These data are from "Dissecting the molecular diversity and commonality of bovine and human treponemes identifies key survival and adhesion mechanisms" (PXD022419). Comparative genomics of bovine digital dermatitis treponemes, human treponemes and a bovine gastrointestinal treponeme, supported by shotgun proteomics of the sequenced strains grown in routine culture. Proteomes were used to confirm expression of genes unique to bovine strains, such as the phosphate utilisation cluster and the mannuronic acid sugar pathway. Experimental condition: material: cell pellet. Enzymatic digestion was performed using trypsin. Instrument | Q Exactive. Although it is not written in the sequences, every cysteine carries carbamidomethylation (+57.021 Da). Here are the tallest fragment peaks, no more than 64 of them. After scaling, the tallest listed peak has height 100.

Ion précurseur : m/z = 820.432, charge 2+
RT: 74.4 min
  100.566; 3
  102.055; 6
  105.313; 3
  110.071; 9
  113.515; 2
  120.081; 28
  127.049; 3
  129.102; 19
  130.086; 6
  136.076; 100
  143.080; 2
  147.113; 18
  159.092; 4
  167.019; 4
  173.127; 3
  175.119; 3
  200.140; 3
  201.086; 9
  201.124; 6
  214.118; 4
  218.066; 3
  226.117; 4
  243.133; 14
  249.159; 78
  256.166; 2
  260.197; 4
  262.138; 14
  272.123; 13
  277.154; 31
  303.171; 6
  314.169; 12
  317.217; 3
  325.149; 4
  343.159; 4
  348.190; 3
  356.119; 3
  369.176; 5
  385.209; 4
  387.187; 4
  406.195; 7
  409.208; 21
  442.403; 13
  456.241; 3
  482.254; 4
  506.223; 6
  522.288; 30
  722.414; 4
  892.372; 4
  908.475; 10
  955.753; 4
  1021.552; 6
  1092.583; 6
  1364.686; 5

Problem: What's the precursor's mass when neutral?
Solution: 1638.849 Da, from (m/z − 1.00728) × 2.

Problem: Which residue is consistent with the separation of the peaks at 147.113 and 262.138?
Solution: A residue mass of 115.027, that of aspartate (D), matches the observed gap of 115.025.

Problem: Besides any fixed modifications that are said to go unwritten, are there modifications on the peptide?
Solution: Nope.

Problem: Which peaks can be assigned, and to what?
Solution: {"imm. E": 102.055, "imm. F": 120.081, "y1-H2O": 129.102, "y1-NH3": 130.086, "imm. Y": 136.076, "AA internal": 143.080, "y1": 147.113, "TV-CO internal": 173.127, "EA internal": 201.086, "TV internal": 201.124, "AAA internal": 214.118, "LE internal": 243.133, "a2": 249.159, "AAL internal": 256.166, "y2": 262.138, "EAA internal": 272.123, "b2": 277.154, "LEA internal": 314.169, "EAAA internal": 343.159, "LEAA internal": 385.209, "ADTV internal": 387.187, "b3": 406.195, "y3": 409.208, "y4": 522.288, "y6": 722.414, "y8": 908.475, "y9": 1021.552, "y10": 1092.583}

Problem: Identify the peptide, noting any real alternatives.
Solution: YLEAAALADTVIFDK
Confidence in the match: 0.99

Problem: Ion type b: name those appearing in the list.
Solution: b2 and b3.

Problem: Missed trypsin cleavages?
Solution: Zero.

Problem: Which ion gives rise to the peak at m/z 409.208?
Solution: The signal at m/z 409.208 corresponds to y3, namely the last 3 residues (FDK), charge 1+.